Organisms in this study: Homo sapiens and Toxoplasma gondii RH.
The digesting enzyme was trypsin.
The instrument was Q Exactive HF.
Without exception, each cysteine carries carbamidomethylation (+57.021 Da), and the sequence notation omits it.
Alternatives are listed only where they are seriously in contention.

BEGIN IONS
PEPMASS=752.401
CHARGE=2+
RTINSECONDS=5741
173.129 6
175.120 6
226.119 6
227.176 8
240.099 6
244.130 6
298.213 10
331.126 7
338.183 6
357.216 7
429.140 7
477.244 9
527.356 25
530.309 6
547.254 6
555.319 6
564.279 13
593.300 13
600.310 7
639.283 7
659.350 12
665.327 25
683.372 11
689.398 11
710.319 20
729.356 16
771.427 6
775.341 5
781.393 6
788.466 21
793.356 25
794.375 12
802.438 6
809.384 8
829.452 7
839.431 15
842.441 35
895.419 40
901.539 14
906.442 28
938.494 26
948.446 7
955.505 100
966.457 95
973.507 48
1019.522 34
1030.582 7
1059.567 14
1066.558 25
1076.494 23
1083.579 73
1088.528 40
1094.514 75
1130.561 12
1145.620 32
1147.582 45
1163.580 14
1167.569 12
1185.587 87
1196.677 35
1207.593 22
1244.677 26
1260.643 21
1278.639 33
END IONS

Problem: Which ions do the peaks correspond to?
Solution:
y1 +R: 175.12
y6: 793.36
y7 +I: 906.44
y8 +L: 1019.52
y9 +Q: 1147.58
b2 +DK: 244.13
b3 +I: 357.22
y5-CH4SO: 600.31
y6-CH4SO: 729.36
y6-H2O: 775.34
y7-CH4SO: 842.44
y9-CH4SO: 1083.58
y9-NH3: 1130.56
b2-H2O: 226.12

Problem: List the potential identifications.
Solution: DKIQLIENM[Oxidation]LDR - 99%
Likely interfering peptide: LLALQATETPEYR [z=2] - b2 227.18, b3 298.21, y2 338.18, y4 564.28, y5 665.33, y6 794.38, y7 895.42, y8 966.46, y9 1094.51, y10 1207.59, y11 1278.64